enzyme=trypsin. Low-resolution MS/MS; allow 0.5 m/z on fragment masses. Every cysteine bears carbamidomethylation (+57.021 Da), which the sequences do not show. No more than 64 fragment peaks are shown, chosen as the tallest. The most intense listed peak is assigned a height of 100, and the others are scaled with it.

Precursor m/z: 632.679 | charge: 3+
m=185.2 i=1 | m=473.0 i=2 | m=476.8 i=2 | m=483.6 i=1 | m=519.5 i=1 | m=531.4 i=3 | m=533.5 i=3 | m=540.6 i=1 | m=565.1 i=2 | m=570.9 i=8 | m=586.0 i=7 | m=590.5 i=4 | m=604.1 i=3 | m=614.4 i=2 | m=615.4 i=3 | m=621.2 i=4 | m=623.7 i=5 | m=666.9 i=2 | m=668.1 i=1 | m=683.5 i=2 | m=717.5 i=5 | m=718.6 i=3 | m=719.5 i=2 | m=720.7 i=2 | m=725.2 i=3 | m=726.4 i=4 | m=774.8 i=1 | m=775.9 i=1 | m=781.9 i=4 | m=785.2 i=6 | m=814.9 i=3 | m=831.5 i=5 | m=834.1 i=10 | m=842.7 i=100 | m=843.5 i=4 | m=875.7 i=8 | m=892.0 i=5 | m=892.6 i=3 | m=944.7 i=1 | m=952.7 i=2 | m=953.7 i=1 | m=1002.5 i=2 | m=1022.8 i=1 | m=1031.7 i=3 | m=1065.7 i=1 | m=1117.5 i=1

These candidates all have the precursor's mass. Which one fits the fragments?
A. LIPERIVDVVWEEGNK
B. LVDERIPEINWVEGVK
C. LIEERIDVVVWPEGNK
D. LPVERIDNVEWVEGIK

B fits best. A count of matched b and y ions gives 3 for A, 18 for B, 3 for C and 3 for D.

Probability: 0.99
Ions assigned:
842.7  y14²⁺
875.7  b15²⁺
586.0  y10²⁺
785.2  y13²⁺
831.5  y7
892.0  y15²⁺
717.5  y6
726.4  b6
590.5  b10²⁺
533.5  b9²⁺
531.4  y5
476.8  b8²⁺
720.7  y12²⁺
683.5  b11²⁺
952.7  b8
1065.7  b9
953.7  b8+i